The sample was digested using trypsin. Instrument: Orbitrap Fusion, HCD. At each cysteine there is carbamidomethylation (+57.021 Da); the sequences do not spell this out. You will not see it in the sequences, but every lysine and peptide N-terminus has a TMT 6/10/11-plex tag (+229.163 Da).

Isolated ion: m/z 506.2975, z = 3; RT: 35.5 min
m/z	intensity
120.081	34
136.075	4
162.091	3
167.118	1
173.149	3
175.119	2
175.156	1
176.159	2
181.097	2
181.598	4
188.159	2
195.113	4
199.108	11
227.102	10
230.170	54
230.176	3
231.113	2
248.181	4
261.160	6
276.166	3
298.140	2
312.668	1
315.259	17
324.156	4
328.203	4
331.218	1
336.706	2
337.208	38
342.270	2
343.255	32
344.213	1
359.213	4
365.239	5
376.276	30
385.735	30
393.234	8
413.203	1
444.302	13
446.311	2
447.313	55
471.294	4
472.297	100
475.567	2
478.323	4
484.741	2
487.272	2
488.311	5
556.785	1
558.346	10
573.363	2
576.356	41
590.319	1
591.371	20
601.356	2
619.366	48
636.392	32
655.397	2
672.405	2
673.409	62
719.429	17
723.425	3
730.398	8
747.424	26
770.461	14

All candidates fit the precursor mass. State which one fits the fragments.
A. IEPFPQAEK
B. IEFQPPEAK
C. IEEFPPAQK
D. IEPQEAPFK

Select B (IEFQPPEAK).

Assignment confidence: very high, 99%
Fragment assignments: 472.297 b2 | 673.409 y4 | 447.313 y2 | 230.170 tag ion | 619.366 b3 | 576.356 y3 | 337.208 y4^2 | 120.081 immonium F | 343.255 b1 | 385.735 y5^2 | 376.276 y1 | 747.424 b4 | 591.371 a3 | 315.259 a1 | 719.429 a4 | 770.461 y5 | 444.302 a2 | 199.108 int PE-CO | 227.102 int PE | 558.346 y3-H2O | 730.398 b4-NH3 | 195.113 int PP | 324.156 int PPE | 328.203 y4-H2O^2 | 655.397 y4-H2O | 601.356 b3-H2O | 298.140 int PEA | 167.118 int PP-CO